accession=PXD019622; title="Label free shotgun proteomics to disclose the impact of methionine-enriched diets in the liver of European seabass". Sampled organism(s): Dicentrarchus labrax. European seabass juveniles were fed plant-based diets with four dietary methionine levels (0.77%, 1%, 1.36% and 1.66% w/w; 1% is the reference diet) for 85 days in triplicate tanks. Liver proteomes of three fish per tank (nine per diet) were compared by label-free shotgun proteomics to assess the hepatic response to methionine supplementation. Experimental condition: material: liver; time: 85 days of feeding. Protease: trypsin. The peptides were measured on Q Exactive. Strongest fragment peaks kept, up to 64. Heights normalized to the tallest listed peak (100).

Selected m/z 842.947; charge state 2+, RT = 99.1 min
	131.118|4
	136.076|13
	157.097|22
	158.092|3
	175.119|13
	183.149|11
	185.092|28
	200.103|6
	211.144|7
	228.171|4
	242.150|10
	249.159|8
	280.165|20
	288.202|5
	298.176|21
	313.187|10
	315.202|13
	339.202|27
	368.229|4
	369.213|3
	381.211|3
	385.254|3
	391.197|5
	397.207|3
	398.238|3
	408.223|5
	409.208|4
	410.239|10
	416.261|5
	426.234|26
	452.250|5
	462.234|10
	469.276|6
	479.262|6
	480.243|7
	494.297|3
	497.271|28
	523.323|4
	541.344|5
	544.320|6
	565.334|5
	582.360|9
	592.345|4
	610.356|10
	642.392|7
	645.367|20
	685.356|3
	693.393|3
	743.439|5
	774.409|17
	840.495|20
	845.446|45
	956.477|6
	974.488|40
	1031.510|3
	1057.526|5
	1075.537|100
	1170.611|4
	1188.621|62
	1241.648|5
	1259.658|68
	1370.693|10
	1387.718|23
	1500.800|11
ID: SPLQALTEAETQQLR (confident)
Mods: none; Elemental formula: C71H121N21O26; Explained intensity: 85%; Source protein: 4-hydroxy-2-oxoglutarate aldolase, mitochondrial (hoga1, A0A8C4DU53); Position in protein: 305-319; Species: Dicentrarchus labrax; Precursor neutral mass: 1683.879 Da
Peak identities:
ion	m/z
y1	175.119
y2	288.202
y3	416.261
y4	544.320
y5	645.367
y6	774.409
y7	845.446
y8	974.488
y9	1075.537
y10	1188.621
y11	1259.658
y12	1387.718
y13	1500.800
b2	185.092
b3	298.176
b4	426.234
b5	497.271
b6	610.356
y1-NH3	158.092
y8-H2O	956.477
y9-H2O	1057.526
y10-H2O	1170.611
y11-H2O	1241.648
y12-NH3	1370.693
y12-H2O 2+	685.356
b3-H2O	280.165
b4-H2O	408.223
b4-NH3	409.208
b5-H2O	479.262
b5-NH3	480.243
b6-H2O	592.345
b7-H2O	693.393
a2	157.097
a4	398.238
a5	469.276
a6	582.360
PL-CO internal	183.149
QA internal	200.103
PL internal	211.144
LQ internal	242.150
LQA internal	313.187
PLQ internal	339.202
PLQA internal	410.239
PLQAL internal	523.323